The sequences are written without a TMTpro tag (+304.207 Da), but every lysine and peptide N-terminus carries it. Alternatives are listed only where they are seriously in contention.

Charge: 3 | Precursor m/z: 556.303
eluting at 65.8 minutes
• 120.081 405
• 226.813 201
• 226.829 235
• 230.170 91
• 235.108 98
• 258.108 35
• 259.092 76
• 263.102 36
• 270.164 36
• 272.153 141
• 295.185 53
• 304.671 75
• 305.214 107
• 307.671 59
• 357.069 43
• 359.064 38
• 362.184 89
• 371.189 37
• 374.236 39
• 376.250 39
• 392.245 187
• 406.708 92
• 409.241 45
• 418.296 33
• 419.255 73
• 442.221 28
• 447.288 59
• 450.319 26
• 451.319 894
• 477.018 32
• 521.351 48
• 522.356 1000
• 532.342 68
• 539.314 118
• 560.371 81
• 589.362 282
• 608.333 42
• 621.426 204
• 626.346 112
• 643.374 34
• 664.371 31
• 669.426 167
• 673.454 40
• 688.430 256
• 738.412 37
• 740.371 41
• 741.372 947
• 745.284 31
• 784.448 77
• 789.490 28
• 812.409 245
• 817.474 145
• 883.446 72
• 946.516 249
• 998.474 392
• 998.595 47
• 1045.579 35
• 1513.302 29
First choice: SFSDAADFAK, 99%
Modified residues: only the fixed ones
Molecular formula: C63[13C]14H117N13[15N]4O23
Calculated monoisotopic mass: 1665.8859 Da
Matched intensity: 60%
From protein: RNA polymerase subunit sigma (B9G79_14090, A0A1Z3NAW1)
Location: 2-11
Neutral mass: 1665.887 Da
Assignments:
mz,ion
120.081,Imm-F
235.108,internal FS
258.108,internal DAA
263.102,internal DF
305.214,tag ion
392.245,b1
451.319,y1
522.356,y2
539.314,b2
608.333,b3-H2O
626.346,b3
669.426,y3
741.372,b4
784.448,y4
812.409,b5
883.446,b6
998.474,b7

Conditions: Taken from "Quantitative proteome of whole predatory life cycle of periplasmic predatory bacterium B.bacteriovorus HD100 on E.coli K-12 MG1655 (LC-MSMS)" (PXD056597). Organism: Bdellovibrio bacteriovorus HD100. Sample details: strain: HD100 and K-12 MG1655; material: cell pellet; genotype: wild type; medium: Ca/HEPES buffer. Proteolysis: trypsin. Mass spectrometer used: Orbitrap Fusion Lumos.